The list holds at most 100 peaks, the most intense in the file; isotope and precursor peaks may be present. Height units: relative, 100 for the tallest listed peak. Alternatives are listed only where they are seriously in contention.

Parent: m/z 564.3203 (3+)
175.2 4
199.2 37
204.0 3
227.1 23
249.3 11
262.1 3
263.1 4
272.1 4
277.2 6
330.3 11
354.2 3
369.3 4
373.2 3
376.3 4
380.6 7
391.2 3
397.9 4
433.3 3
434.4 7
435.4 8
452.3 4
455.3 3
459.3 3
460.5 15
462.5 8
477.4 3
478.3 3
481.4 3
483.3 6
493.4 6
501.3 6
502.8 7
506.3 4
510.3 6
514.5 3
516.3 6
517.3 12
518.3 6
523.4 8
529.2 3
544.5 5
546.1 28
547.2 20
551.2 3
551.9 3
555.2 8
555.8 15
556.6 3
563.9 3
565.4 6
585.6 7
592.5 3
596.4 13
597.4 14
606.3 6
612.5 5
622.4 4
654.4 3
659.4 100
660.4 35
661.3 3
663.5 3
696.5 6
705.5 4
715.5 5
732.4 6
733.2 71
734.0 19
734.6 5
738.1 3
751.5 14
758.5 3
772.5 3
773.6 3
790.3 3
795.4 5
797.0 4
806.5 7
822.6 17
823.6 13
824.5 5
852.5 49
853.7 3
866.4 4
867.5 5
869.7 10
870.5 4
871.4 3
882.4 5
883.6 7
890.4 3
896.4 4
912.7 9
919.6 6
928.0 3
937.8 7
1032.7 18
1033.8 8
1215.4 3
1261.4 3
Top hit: ILPVHVYPLPQQMR
Assignment confidence: near certain
PTMs: none
Chemical formula: C79H127N21O18S
Explained intensity: 47%
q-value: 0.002
Measured neutral mass: 1689.939 Da
Residues whose order the peaks leave open: P3-Y7, P10-Q11, Q12-M13
Identified fragments: 175.2 y1, 199.2 a2, 227.1 b2, 330.3 b6++ or y5++, 434.4 y3, 435.4 y7++, 460.5 b8++, 659.4 y5, 660.4 y5 13C, 733.2 y12++, 772.5 y6, 822.6 b7, 852.5 y7-NH3, 853.7 y7-NH3 13C, 869.7 y7, 870.5 y7 13C, 919.6 b8, 1032.7 b9 or y8

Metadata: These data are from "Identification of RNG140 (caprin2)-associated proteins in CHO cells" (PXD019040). The sample comes from Rattus norvegicus. For digestion, trypsin was used. Tandem mass spectra were obtained on LTQ Orbitrap Elite. The fragment scans are low resolution (about ±0.5 m/z).